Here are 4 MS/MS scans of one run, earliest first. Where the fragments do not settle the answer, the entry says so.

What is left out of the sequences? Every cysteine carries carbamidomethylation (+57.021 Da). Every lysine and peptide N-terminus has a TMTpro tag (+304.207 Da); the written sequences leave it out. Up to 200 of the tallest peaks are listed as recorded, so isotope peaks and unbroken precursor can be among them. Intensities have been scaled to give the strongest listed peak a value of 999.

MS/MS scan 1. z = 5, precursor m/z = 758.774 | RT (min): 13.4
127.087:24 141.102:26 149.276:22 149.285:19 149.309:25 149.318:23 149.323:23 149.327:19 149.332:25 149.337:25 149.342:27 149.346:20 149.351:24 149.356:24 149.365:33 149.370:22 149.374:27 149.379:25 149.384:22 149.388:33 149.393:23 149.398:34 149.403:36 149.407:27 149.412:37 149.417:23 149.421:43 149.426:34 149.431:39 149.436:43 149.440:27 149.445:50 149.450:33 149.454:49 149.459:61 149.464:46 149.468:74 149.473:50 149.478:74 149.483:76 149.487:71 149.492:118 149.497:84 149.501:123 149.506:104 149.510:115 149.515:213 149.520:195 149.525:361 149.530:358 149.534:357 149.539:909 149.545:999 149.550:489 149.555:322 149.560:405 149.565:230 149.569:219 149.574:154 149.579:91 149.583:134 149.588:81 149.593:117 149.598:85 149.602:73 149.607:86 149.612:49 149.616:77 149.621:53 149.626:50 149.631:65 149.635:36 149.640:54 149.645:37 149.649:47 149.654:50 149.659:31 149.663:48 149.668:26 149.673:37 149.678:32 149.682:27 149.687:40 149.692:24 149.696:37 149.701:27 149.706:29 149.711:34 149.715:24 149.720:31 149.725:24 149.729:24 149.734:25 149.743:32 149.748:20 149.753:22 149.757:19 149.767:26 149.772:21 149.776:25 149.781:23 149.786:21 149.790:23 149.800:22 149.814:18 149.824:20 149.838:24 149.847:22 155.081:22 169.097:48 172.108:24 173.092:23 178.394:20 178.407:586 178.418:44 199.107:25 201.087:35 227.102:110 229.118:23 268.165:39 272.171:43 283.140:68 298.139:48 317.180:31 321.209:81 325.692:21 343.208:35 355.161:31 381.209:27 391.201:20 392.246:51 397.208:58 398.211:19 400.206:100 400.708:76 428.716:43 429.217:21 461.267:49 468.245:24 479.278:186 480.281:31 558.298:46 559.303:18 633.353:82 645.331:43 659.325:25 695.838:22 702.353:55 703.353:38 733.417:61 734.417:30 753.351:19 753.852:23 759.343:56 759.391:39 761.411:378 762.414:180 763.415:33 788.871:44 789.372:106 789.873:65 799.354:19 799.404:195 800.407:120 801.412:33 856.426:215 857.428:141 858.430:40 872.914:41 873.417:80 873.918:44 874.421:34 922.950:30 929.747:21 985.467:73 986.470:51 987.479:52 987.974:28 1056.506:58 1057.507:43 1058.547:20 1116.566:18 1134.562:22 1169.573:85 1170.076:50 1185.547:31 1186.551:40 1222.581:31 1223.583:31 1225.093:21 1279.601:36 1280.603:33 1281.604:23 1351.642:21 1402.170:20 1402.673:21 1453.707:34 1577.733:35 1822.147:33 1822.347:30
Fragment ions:
mz,ion
272.171,y2
343.208,y3
172.108,y3^2
558.298,y5
645.331,y6
702.353,y7
799.404,y8
400.206,y8^2
856.426,y9
428.716,y9^2
985.467,y10
1056.506,y11
1185.547,y12
392.246,b1
479.278,b2
633.353,b4
761.411,b5
1058.547,b8
391.201,y8-H2O^2
461.267,b2-H2O
733.417,a5
400.708,y8^2 isotope
429.217,y9^2 isotope
480.281,b2 isotope
559.303,y5 isotope
703.353,y7 isotope
734.417,a5 isotope
762.414,b5 isotope
763.415,b5 2nd isotope
800.407,y8 isotope
801.412,y8 2nd isotope
857.428,y9 isotope
858.430,y9 2nd isotope
986.470,y10 isotope
987.479,y10 2nd isotope
1057.507,y11 isotope
1186.551,y12 isotope
Call: SSPGQPEAGPEGAQERPSQAAPAVEAEGPGSSQAPR at M+1
Match confidence: 85%
Alternative assignments: -
Protein match: Alpha-taxilin (TXLNA, P40222)
Protein positions: 18-53
Species: Homo sapiens

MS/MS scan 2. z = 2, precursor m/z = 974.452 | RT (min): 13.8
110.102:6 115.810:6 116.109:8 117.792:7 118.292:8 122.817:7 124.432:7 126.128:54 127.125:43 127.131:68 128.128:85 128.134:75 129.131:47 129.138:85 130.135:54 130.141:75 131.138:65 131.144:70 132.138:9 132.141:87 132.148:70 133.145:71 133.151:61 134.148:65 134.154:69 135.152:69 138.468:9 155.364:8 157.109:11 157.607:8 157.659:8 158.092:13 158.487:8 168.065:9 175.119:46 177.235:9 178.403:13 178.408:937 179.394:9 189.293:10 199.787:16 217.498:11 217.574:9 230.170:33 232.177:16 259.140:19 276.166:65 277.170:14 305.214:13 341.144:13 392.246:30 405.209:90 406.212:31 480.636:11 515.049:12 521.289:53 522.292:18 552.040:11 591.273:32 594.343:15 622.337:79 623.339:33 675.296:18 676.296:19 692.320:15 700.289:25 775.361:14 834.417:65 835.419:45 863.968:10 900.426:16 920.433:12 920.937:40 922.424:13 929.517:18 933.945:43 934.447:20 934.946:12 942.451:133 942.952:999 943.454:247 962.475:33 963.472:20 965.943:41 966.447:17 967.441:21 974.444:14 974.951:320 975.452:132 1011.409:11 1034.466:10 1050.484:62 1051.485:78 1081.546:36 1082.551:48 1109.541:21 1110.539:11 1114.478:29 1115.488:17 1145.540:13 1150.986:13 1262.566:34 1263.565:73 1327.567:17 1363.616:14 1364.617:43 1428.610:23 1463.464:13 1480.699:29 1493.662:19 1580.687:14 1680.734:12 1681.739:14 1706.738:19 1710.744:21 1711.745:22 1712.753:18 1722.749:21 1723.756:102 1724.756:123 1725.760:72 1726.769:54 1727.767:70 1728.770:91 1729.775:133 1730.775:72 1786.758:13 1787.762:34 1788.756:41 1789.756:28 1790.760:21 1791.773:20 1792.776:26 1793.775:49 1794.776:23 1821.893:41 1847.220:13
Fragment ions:
mz,ion
175.119,y1
276.166,y2
405.209,y3
591.273,y5
692.320,y6
1114.478,y9
392.246,b1
521.289,b2
622.337,b3
834.417,b5
962.475,b6
1109.541,b7
157.109,y1-H2O
158.092,y1-NH3
259.140,y2-NH3
675.296,y6-NH3
775.361,y7-CH4SO
922.424,y8-CH4SO
1050.484,y9-CH4SO
1262.566,y11-CH4SO
1363.616,y12-CH4SO
594.343,a3
1081.546,a7
942.451,prec-CH4SO^2
965.943,prec-NH3^2
974.444,prec^2
305.214,intact tag
126.128,reporter ion
127.125,reporter ion
127.131,reporter ion
128.128,reporter ion
128.134,reporter ion
129.131,reporter ion
129.138,reporter ion
130.135,reporter ion
130.141,reporter ion
131.138,reporter ion
131.144,reporter ion
132.138,reporter ion
132.141,reporter ion
132.148,reporter ion
133.145,reporter ion
133.151,reporter ion
134.148,reporter ion
134.154,reporter ion
135.152,reporter ion
277.170,y2 isotope
406.212,y3 isotope
522.292,b2 isotope
623.339,b3 isotope
835.419,b5 isotope
963.472,b6 isotope
966.447,prec-NH3^2 isotope
1051.485,y9-CH4SO isotope
1082.551,a7 isotope
1110.539,b7 isotope
1115.488,y9 isotope
Call: SETPDQFM[Oxidation]TADETR
Match confidence: 90%
Alternative assignments: -
Protein match: CD44 antigen (CD44, P16070)
Protein positions: 718-731
Species: Homo sapiens
Termini: one end was not made by the enzyme

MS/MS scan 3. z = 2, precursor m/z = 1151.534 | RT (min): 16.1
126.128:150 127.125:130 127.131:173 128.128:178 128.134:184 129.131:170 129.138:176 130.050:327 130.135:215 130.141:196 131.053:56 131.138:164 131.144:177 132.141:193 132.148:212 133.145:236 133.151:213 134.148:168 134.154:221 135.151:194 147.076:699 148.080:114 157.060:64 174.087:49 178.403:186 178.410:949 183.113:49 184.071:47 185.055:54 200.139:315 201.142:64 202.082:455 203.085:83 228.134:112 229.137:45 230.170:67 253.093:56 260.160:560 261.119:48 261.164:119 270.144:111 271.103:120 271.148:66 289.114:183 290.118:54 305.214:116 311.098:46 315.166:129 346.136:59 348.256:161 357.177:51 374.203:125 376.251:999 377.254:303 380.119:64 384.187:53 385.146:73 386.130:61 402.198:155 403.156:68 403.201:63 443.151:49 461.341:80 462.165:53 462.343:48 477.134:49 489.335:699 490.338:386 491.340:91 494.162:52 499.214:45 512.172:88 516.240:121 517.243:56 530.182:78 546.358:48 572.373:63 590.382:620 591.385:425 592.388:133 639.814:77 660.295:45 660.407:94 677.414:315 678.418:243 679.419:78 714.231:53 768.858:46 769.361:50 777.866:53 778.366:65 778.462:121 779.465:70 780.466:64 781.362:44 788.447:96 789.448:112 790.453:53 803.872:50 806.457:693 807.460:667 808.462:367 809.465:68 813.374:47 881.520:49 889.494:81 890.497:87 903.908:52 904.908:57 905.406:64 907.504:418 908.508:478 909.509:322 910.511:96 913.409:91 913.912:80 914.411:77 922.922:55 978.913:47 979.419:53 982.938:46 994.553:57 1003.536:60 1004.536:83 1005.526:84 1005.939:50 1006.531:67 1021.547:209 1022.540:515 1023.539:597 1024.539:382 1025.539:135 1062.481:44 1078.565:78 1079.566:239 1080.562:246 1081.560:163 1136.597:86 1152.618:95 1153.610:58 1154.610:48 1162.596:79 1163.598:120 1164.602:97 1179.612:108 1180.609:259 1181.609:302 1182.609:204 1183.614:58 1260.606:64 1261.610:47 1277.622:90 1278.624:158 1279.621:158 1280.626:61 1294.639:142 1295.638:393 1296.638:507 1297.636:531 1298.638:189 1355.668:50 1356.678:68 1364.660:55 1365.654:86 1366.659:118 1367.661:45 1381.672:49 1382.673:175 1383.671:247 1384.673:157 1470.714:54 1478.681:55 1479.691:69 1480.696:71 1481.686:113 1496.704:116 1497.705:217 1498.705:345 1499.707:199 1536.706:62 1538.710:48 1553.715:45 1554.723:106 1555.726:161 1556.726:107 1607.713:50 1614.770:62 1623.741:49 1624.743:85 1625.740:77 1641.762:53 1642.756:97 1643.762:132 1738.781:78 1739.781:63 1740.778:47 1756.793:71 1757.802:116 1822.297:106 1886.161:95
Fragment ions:
mz,ion
147.076,y1
260.160,y2
374.203,y3
376.251,b1
489.335,b2
590.382,b3
677.414,b4
806.457,b5
907.504,b6
1022.540,b7
1180.609,b9
1295.638,b10
1496.704,b12
1553.715,b13
357.177,y3-NH3
572.373,b3-H2O
788.447,b5-H2O
889.494,b6-H2O
1162.596,b9-H2O
1277.622,b10-H2O
1364.660,b11-H2O
1478.681,b12-H2O
1536.706,b13-NH3
1623.741,b14-NH3
348.256,a1
461.341,a2
778.462,a5
174.087,internal-SN-CO
184.071,internal-SN-H2O
200.139,internal-NI-CO
202.082,internal-SN
228.134,internal-NI
271.103,internal-SNS-H2O
289.114,internal-SNS
315.166,internal-SNI
346.136,internal-SNGS
402.198,internal-SSNI
403.156,internal-NSSN
305.214,intact tag
126.128,reporter ion
127.125,reporter ion
127.131,reporter ion
128.128,reporter ion
128.134,reporter ion
129.131,reporter ion
129.138,reporter ion
130.135,reporter ion
130.141,reporter ion
131.138,reporter ion
131.144,reporter ion
132.141,reporter ion
132.148,reporter ion
133.145,reporter ion
133.151,reporter ion
134.148,reporter ion
134.154,reporter ion
135.151,reporter ion
148.080,y1 isotope
201.142,internal-NI-CO isotope
203.085,internal-SN isotope
229.137,internal-NI isotope
261.164,y2 isotope
290.118,internal-SNS isotope
377.254,b1 isotope
403.201,internal-SSNI isotope
462.343,a2 isotope
490.338,b2 isotope
491.340,b2 2nd isotope
591.385,b3 isotope
592.388,b3 2nd isotope
678.418,b4 isotope
679.419,b4 2nd isotope
779.465,a5 isotope
780.466,a5 2nd isotope
807.460,b5 isotope
808.462,b5 2nd isotope
809.465,b5 3rd isotope
890.497,b6-H2O isotope
908.508,b6 isotope
909.509,b6 2nd isotope
910.511,b6 3rd isotope
1023.539,b7 isotope
1024.539,b7 2nd isotope
1025.539,b7 3rd isotope
1181.609,b9 isotope
1182.609,b9 2nd isotope
1183.614,b9 3rd isotope
1296.638,b10 isotope
1297.636,b10 2nd isotope
1298.638,b10 3rd isotope
1365.654,b11-H2O isotope
1366.659,b11-H2O 2nd isotope
1367.661,b11-H2O 3rd isotope
1479.691,b12-H2O isotope
1480.696,b12-H2O 2nd isotope
1624.743,b14-NH3 isotope
1625.740,b14-NH3 2nd isotope
Call: ALTSETN[Deamidated]GTDSNGSNSSNIQ
Match confidence: 55%
Alternative assignments: ALTSETNGTDSN[Deamidated]GSNSSNIQ, 10%

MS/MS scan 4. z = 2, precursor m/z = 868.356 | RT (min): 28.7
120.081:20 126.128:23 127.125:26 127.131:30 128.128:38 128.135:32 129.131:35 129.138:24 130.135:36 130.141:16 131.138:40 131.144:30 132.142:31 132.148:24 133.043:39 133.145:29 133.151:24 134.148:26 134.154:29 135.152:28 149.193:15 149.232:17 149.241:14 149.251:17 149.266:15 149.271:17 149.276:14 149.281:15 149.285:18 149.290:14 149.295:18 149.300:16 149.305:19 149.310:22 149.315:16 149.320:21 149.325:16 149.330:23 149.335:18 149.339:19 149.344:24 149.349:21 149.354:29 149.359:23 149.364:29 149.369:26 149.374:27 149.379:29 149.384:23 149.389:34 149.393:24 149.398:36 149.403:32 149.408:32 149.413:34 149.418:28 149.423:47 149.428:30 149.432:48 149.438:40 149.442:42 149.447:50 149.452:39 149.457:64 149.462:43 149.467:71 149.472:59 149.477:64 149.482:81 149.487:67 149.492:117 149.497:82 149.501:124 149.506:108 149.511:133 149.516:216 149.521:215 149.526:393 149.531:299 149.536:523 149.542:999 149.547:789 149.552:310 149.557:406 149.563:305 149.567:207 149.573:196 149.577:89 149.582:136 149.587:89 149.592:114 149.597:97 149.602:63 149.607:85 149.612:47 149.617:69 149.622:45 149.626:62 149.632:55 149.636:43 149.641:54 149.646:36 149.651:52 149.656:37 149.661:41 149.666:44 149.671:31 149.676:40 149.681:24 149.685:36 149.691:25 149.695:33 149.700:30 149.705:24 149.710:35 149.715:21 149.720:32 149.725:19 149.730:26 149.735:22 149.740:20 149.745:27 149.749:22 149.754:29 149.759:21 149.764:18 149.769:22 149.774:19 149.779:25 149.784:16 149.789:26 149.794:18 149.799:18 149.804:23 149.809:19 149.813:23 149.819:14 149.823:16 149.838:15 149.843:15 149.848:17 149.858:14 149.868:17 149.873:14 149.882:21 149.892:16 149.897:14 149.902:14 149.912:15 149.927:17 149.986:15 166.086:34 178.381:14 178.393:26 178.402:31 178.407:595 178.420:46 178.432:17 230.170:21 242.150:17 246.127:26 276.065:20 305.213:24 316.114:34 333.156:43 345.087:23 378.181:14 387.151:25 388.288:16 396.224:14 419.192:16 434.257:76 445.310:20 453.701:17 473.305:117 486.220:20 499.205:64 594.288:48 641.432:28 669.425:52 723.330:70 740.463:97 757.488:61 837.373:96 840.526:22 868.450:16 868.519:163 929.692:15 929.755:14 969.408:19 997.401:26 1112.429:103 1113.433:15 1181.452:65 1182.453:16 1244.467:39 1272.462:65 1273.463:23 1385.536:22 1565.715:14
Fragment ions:
mz,ion
166.086,y1
434.257,b1
594.288,b2
723.330,b3
837.373,b4
997.401,b5
1112.429,b6
1272.462,b7
1385.536,b8
333.156,y3-H2O
969.408,a5
1244.467,a7
120.081,immonium F
133.043,immonium C(cam)
305.213,intact tag
126.128,reporter ion
127.125,reporter ion
127.131,reporter ion
128.128,reporter ion
128.135,reporter ion
129.131,reporter ion
129.138,reporter ion
130.135,reporter ion
130.141,reporter ion
131.138,reporter ion
131.144,reporter ion
132.142,reporter ion
132.148,reporter ion
133.145,reporter ion
133.151,reporter ion
134.148,reporter ion
134.154,reporter ion
135.152,reporter ion
1113.433,b6 isotope
1273.463,b7 isotope
Call: ECENCDCLQGF
Match confidence: 85%
Alternative assignments: -
Protein match: Tubulin beta-3 chain (TUBB3, Q13509)
Protein positions: 123-133
Species: Homo sapiens
Termini: one end was not made by the enzyme

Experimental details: Sample origin: Homo sapiens. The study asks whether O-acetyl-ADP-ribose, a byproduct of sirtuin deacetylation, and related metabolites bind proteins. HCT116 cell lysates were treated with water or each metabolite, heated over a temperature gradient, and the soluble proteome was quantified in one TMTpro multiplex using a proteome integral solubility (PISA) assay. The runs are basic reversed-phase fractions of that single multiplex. Conditions of this sample: strain: HCT116; material: cell lysate; extract: soluble fraction after 48-58 °C heat gradient; multiplexed treatments: water control, O-acetyl-ADP-ribose, ADP-ribose, nicotinamide, NAD, AMP (1 mM each). Proteins were subjected to digestion with trypsin. Precursors were fragmented using HCD; instrument: Orbitrap Fusion Lumos.